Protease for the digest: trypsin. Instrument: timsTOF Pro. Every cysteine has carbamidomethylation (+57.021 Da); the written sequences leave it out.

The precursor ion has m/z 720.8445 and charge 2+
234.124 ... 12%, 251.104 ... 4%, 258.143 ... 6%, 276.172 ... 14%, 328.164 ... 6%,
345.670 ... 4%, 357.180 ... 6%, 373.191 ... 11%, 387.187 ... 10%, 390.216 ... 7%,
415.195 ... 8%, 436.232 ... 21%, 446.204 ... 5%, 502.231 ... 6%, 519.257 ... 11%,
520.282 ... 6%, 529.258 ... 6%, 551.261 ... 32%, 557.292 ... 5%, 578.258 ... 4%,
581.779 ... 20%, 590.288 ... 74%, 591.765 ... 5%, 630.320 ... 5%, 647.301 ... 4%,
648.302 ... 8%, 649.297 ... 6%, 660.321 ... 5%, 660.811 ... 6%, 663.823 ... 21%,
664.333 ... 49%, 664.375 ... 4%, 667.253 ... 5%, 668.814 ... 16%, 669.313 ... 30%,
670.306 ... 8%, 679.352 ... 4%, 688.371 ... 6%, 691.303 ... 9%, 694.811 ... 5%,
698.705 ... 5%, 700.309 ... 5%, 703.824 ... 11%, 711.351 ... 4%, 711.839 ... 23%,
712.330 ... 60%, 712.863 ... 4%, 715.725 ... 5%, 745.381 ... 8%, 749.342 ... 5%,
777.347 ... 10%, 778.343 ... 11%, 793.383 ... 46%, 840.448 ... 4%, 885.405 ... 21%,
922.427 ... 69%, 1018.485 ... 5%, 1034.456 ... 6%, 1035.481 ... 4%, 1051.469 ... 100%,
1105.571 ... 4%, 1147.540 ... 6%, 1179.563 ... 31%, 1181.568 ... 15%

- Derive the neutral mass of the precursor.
  Subtract 1.00728 from the m/z and multiply the result by 2: 1439.674 Da.

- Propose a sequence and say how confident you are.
  NFKEEEIDNFR
Match confidence: very high
Other possibilities: none

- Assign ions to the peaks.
  234.124	a2
258.143	internal-KE
276.172	internal-FK
373.191	b3-NH3
387.187	internal-KEE
390.216	b3
436.232	y3
502.231	b4-NH3
519.257	b4
551.261	y4
581.779	y9-NH3++
590.288	y9++
648.302	b5
663.823	y10++
664.333	y5
711.839	precursor-H2O++
712.330	precursor-NH3++
777.347	b6
793.383	y6
922.427	y7
1034.456	y8-NH3
1051.469	y8
1179.563	y9

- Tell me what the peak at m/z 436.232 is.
  m/z 436.232 is due to y3, that is, the last 3 residues (NFR), charge 1+.

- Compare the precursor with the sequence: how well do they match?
  The m/z should be 720.8413 in theory, so the error is +4.4 ppm.

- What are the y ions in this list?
  y3, y4, y5, y6, y7, y8, y9 and y10.